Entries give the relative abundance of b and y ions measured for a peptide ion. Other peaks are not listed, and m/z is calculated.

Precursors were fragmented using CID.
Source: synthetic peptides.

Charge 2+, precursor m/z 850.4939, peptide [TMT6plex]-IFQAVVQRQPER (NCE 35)
763.438 100 (b11++)
1525.869 76 (b11+)
1171.715 30 (b8+)
1299.773 28 (b9+)
689.418 26 (b4+)
618.381 24 (b3+)
788.487 24 (b5+)
401.214 22 (y3+)
343.254 20 (b1+)
529.273 20 (y4+)
586.361 20 (b8++)
650.390 18 (b9++)
679.370 18 (y11++)
887.555 18 (b6+)
490.323 16 (b2+)
813.433 14 (y6+)
698.917 12 (b10++)
1015.614 12 (b7+)
685.374 10 (y5+)
1357.734 10 (y11+)
912.501 8 (y7+)
1082.607 8 (y9+)
1210.665 8 (y10+)
1011.569 6 (y8+)
506.288 4 (y8++)
605.836 4 (y10++)
1396.826 2 (b10+)

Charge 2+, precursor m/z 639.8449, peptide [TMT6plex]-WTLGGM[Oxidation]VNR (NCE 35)
630.381 100 (b3+)
863.440 78 (y8+)
416.250 76 (b1+)
517.297 49 (b2+)
388.230 43 (y3+)
744.424 38 (b5+)
891.460 35 (b6+)
762.393 32 (y7+)
1104.571 32 (b8+)
687.403 27 (b4+)
990.528 27 (b7+)
649.309 22 (y6+)
592.287 11 (y5+)
289.162 5 (y2+)
535.266 3 (y4+)

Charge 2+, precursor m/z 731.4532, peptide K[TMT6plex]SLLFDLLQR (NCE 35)
529.346 100 (y4+)
933.561 84 (b6+)
671.465 11 (b4+)
1287.787 11 (b9+)
1046.645 9 (b7+)
1159.729 9 (b8+)
644.373 7 (y5+)
523.826 6 (b7++)
558.381 6 (b3+)
818.534 6 (b5+)
791.441 5 (y6+)
1017.609 4 (y8+)
416.262 3 (y3+)
445.297 3 (b2+)
467.284 3 (b6++)
580.368 3 (b8++)
904.525 3 (y7+)
509.308 2 (y8++)
303.178 1 (y2+)
1104.641 1 (y9+)

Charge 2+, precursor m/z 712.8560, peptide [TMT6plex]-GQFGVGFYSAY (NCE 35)
922.498 100 (b7+)
1085.562 61 (b8+)
718.409 50 (b5+)
503.214 44 (y4+)
562.319 28 (b3+)
1172.594 28 (b9+)
619.340 22 (b4+)
340.150 17 (y3+)
415.250 17 (b2+)
863.393 17 (y8+)
253.118 11 (y2+)
775.430 11 (b6+)
1010.462 11 (y9+)
650.282 6 (y5+)
1243.631 6 (b10+)

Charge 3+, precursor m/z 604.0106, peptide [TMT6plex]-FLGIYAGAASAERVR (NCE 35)
660.428 100 (b4+)
768.922 72 (b13++)
717.400 53 (y6+)
818.456 51 (b14++)
823.492 40 (b5+)
547.344 25 (b3+)
951.550 16 (b7+)
215.648 15 (y3++)
377.239 13 (b1+)
632.344 12 (y12++)
575.802 11 (y11++)
894.529 11 (b6+)
788.437 9 (y7+)
490.323 8 (b2+)
494.270 8 (y10++)
916.496 8 (y9+)
430.288 7 (y3+)
458.752 7 (y9++)
1380.736 6 (b12+)
359.204 5 (y6++)
394.722 5 (y7++)
630.368 5 (y5+)
1022.587 5 (b8+)
175.119 4 (y1+)
274.187 4 (y2+)
559.331 4 (y4+)
1093.624 4 (b9+)
987.533 3 (y10+)
315.688 2 (y5++)
859.474 2 (y8+)
1150.596 2 (y11+)
1180.656 1 (b10+)

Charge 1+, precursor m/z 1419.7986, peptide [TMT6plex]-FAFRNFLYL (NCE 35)
1288.704 100 (b8+)
751.445 36 (b4+)
1125.641 27 (b7+)
865.488 19 (b5+)
448.276 15 (b2+)
595.344 14 (b3+)
972.530 13 (y7+)
1012.557 13 (b6+)
1043.567 12 (y8+)
825.462 10 (y6+)

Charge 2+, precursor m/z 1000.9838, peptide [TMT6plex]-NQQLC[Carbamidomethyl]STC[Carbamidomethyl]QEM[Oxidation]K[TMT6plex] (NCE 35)
960.477 100 (b6+)
1478.656 24 (b10+)
713.414 22 (b4+)
600.330 21 (b3+)
873.445 20 (b5+)
1288.553 18 (y8+)
940.443 16 (y5+)
1128.523 9 (y7+)
1221.555 9 (b8+)
1401.637 9 (y9+)
472.272 8 (b2+)
523.311 7 (y2+)
780.412 7 (y4+)
344.213 6 (b1+)
376.276 6 (y1+)
701.322 6 (y9++)
1061.525 6 (b7+)
1349.614 6 (b9+)
652.354 5 (y3+)
1657.755 5 (y11+)
829.381 4 (y11++)
1041.491 4 (y6+)
1529.696 4 (y10+)
1625.692 4 (b11+)
765.352 3 (y10++)